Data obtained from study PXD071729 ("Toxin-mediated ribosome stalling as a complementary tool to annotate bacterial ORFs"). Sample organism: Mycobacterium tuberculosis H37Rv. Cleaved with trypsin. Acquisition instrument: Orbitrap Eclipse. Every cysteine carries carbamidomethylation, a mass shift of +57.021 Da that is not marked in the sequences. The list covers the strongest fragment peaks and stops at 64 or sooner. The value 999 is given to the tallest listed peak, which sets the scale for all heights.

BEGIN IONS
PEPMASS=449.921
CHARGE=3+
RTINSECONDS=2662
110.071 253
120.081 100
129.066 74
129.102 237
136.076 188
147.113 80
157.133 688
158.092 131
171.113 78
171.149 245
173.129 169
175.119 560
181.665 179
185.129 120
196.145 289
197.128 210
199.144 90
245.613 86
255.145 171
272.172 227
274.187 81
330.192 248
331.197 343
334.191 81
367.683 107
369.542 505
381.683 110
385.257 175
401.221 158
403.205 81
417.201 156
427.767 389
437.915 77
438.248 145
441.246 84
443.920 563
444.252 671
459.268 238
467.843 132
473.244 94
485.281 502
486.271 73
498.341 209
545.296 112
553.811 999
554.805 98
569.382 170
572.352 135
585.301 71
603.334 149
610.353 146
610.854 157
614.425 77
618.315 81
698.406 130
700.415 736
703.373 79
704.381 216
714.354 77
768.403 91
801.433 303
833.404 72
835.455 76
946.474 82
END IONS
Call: QLHDREALLPR (firm)
Modified residues: none
Cleavages seen: 9 of 10
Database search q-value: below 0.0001
Protein match: Possible bifunctional enzyme long-chain acyl-CoA synthase and lipase (Rv1683, O33185)
Order taken from the database: R5-E6
Annotated peaks: y(9)²⁺ (553.811), int AL-CO (157.133), parent-NH3³⁺ (444.252), parent-H2O³⁺ (443.920), y(1) (175.119), y(9)³⁺ (369.542), y(8)²⁺ (485.281), y(7)²⁺ (427.767), H immonium (110.071), y(2) (272.172), y(4) (498.341), y(3) (385.257), y(2)-NH3 (255.145), y(5) (569.382), y(10)²⁺+i (610.854), b(7)-NH3²⁺ (417.201), y(10)²⁺ (610.353), y(1)-NH3 (158.092), int AL (185.129), y(9)-NH3²⁺ (545.296), b(6)-NH3²⁺ (381.683), b(8)-H2O²⁺ (473.244), b(8)-NH3 (946.474), b(7)-NH3 (833.404)